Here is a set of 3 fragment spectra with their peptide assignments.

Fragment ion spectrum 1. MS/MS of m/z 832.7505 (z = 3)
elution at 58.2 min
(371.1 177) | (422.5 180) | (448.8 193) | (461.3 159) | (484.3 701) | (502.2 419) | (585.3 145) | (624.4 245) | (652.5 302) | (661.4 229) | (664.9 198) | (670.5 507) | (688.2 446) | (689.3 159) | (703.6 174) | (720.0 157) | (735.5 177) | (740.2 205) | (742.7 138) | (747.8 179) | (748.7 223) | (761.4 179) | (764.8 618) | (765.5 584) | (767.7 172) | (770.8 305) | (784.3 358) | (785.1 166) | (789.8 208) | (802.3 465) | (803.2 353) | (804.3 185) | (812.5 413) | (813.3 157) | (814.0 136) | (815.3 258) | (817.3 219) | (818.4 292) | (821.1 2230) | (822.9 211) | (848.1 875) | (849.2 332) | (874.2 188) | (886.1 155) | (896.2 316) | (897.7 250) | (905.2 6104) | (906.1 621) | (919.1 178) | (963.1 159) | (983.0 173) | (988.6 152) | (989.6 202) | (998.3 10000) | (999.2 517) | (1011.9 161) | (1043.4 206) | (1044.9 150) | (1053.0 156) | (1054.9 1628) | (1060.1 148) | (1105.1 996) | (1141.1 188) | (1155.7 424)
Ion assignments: b5 502.2, b6 688.2, b6 iso1 689.3, b15(2+) 812.5, y16(2+) or b16(2+) 848.1, y17(2+) 905.2, y18(2+) 998.3, y10 1043.4, y19(2+) 1054.9, y20(2+) 1105.1, y21(2+) 1155.7
First choice: GETTLWNPGC[+71.0371]DHAGIATQVVVEK
Estimated probability: 90%
Runners-up: none found

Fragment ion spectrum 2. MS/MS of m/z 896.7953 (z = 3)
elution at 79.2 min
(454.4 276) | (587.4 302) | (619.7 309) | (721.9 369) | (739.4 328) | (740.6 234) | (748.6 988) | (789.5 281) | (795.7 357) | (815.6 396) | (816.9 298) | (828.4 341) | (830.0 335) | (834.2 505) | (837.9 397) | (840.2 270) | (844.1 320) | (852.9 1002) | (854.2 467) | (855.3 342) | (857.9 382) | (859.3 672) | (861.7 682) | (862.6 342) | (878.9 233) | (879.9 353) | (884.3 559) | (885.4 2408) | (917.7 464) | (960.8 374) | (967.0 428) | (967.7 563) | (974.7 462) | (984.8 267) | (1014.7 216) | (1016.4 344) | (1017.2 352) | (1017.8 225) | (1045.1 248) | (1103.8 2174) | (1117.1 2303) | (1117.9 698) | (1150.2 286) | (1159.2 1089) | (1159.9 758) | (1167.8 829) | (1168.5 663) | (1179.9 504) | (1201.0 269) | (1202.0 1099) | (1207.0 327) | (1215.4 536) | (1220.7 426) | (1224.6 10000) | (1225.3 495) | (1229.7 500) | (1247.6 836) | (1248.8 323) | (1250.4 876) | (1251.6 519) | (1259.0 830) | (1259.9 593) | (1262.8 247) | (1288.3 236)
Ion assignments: y6 748.6, y14(2+) 795.7, y15(2+) 852.9, y7 861.7, y7 iso1 862.6, y16(2+) 917.7, y8 974.7, b8 984.8, y19(2+) 1103.8, y20(2+) 1167.8, y21(2+) 1224.6, y11 1247.6, y11 iso1 1248.8, y22(2+) 1288.3
First choice: LQIQC[+71.0371]VVEDDKVGTDLLEEEITK
Estimated probability: 90%
Runners-up: none found

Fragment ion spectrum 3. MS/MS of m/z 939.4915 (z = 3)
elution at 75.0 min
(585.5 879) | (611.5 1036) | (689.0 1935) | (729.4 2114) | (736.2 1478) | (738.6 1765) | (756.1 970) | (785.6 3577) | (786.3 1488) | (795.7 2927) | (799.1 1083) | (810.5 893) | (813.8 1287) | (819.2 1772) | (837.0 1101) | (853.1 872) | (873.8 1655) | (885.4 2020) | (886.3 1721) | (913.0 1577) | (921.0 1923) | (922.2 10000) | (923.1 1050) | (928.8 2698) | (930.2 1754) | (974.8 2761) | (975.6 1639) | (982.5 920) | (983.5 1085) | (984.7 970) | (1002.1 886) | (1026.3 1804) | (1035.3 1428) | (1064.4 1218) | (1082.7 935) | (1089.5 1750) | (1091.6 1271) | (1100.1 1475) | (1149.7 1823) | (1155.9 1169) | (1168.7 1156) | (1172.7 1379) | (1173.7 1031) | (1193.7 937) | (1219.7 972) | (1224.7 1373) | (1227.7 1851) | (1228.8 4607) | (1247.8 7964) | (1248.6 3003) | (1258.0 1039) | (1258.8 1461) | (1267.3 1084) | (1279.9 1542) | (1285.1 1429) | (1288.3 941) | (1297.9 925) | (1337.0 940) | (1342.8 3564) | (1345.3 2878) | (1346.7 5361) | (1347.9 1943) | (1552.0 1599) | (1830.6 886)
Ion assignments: b5 611.5, b12(2+) or y19(3+) 736.2, b6 or b13(2+) 785.6, y14(2+) 795.7, y15(2+) 853.1, b16(2+) 922.2, y8 974.8, y8 iso1 975.6, b8 983.5, b18-H2O(2+) 1026.3, b18(2+) 1035.3, y9 1089.5, y10-H2O 1172.7, y10-H2O iso1 1173.7, b21-H2O(2+) 1219.7, b10 1227.7, b21(2+) 1228.8, y11 1247.8, y11 iso1 1248.6, b22(2+) 1285.1, y22(2+) 1288.3, b11 1342.8, y12 1346.7, y12 iso1 1347.9
First choice: KLQIQC[+71.0371]VVEDDKVGTDLLEEEITK
Estimated probability: 90%
Runners-up: none found

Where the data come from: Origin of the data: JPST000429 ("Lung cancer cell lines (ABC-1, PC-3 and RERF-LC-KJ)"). Organism of origin: Homo sapiens. Enzymatic digestion was performed using trypsin. Setup: LTQ Orbitrap, CID. Fragment masses are of low resolution, good to about 0.5 m/z.